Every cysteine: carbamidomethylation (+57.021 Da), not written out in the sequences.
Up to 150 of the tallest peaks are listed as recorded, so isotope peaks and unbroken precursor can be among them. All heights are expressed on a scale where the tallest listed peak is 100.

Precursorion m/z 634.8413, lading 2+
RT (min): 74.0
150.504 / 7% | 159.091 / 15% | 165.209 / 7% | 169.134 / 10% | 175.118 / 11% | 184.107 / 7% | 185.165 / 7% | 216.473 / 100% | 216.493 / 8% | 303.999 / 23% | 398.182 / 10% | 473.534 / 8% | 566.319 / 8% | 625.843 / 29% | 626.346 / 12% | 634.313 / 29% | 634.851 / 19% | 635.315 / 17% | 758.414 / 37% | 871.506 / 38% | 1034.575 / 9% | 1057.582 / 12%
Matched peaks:
- y1, 175.118
- y6, 758.414
- y7, 871.506
- y8, 1057.582
- b3, 398.182
- a2, 184.107
- precursor-H2O^2, 625.843
- immonium W, 159.091
- precursor-H2O^2+i, 626.346
Interpretation: NPWIEVNLQR
Confidence in the match: 90%
Other possibilities: none found
Monoisotopic mass: 1267.6673 Da; Precursor mass error: +0.6 ppm; Intensity explained: 41%; Bond coverage: 4 of 9; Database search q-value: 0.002; Measured neutral mass: 1267.668 Da; Order taken from the database: N1-P2, E5-Q9

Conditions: The sample under study is from Danio rerio. Sample details: material: photoreceptor outer segments (retina); genotype: bbs1 knockout; time: adult, 5 months; extract: sucrose gradient enriched outer segments. Proteins were subjected to digestion with trypsin. Spectra were acquired by HCD fragmentation; the instrument was Q Exactive HF.